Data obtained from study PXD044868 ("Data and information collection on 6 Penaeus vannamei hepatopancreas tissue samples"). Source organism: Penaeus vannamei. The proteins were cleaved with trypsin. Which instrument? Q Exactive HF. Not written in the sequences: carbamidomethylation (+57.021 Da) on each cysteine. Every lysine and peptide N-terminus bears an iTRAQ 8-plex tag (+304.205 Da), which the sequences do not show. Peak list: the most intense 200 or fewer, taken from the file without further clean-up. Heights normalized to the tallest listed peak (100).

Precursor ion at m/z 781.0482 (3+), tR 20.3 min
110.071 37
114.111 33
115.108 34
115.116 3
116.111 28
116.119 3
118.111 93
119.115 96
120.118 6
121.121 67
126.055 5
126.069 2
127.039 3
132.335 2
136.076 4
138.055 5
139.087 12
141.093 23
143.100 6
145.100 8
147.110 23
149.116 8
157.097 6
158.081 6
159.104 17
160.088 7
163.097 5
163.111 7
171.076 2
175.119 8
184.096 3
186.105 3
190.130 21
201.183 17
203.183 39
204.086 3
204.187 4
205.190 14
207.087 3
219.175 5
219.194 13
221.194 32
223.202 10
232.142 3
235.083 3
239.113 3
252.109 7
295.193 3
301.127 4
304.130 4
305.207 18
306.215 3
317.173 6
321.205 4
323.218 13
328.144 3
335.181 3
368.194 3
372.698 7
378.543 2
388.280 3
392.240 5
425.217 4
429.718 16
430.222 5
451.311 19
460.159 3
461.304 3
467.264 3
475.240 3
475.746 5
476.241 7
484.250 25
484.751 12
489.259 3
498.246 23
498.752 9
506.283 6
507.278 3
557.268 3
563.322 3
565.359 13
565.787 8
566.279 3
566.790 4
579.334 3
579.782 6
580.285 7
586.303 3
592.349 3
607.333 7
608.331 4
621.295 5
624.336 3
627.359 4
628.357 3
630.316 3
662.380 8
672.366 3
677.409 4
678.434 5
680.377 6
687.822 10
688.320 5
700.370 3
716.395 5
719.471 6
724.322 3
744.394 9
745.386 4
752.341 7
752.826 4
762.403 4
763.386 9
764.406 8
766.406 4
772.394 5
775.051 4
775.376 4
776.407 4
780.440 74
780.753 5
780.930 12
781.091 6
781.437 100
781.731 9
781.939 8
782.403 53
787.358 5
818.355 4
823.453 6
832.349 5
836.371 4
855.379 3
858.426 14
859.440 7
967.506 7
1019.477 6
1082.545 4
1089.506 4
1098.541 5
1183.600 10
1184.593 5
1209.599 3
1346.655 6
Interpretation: SNTHNHYTDECLNK
Reliability: 0.99
PTMs: only the fixed ones
Formula: C84[13C]14H153N29[15N]2O33S
Calculated mass: 2340.1378 Da
Explained intensity: 42%
Bond coverage: 13 of 13
Precursor neutral mass: 2340.123 Da
Stretches of unproven order: none
Annotated peaks: 110.071 [immonium H]; 114.111 [reporter ion]; 115.108 [reporter ion]; 115.116 [reporter ion]; 116.111 [reporter ion]; 116.119 [reporter ion]; 118.111 [reporter ion]; 119.115 [reporter ion]; 120.118 [reporter ion]; 121.121 [reporter ion]; 136.076 [immonium Y]; 372.698 [b4++]; 392.240 [b1]; 429.718 [b5++]; 430.222 [b5++ M+1]; 451.311 [y1]; 475.746 [y5-NH3++]; 489.259 [b2-NH3]; 498.246 [b6++]; 498.752 [b6++ M+1]; 506.283 [b2]; 565.359 [y2]; 579.334 [a3]; 579.782 [b7++]; 580.285 [b7++ M+1]; 607.333 [b3]; 608.331 [b3 M+1]; 621.295 [b8-H2O++]; 630.316 [b8++]; 678.434 [y3]; 687.822 [b9++]; 688.320 [b9++ M+1]; 716.395 [a4]; 744.394 [b4]; 752.341 [b10++]; 775.051 [parent-H2O+++]; 775.376 [parent-NH3+++]; 832.349 [b11++]; 858.426 [b5]; 967.506 [y5]; 1082.545 [y6]; 1183.600 [y7]; 1184.593 [y7 M+1]; 1346.655 [y8]